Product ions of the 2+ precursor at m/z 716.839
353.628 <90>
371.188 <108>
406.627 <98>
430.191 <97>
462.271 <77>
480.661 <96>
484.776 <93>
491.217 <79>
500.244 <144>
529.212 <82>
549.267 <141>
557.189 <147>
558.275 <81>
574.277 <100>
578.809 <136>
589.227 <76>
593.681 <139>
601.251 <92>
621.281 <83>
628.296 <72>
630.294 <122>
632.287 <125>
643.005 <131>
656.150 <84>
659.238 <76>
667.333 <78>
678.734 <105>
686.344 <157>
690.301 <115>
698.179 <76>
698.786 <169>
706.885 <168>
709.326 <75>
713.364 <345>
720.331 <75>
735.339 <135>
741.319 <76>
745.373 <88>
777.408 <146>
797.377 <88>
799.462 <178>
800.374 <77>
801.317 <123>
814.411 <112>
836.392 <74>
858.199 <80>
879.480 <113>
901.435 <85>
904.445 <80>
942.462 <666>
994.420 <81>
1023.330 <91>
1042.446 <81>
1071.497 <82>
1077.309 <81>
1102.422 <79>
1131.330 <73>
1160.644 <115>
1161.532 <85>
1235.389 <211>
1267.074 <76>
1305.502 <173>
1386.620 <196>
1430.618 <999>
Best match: M[Oxidation]TEIQTPENTPR [good]
Molecular formula: C58H97N17O23S
Calculated monoisotopic mass: 1431.6664 Da
Share of listed intensity explained: 18%
Backbone bonds with an ion: 4 of 11
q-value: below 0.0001
Organism: Homo sapiens
Neutral mass: 1431.663 Da
Stretches of unproven order: M1-I4, P7-T10, P11-R12
Annotation: 713.36 (y6), 814.41 (y7), 942.46 (y8), 491.22 (b4), 720.33 (b6), 1161.53 (b10), 797.38 (y7-NH3), 1042.45 (b9-H2O)

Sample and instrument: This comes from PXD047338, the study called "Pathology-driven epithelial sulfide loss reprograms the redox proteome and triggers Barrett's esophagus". This one is from Homo sapiens. Recorded for this sample: material: esophageal biopsy. Digestion of the proteins employed trypsin. Instrument: timsTOF Pro 2.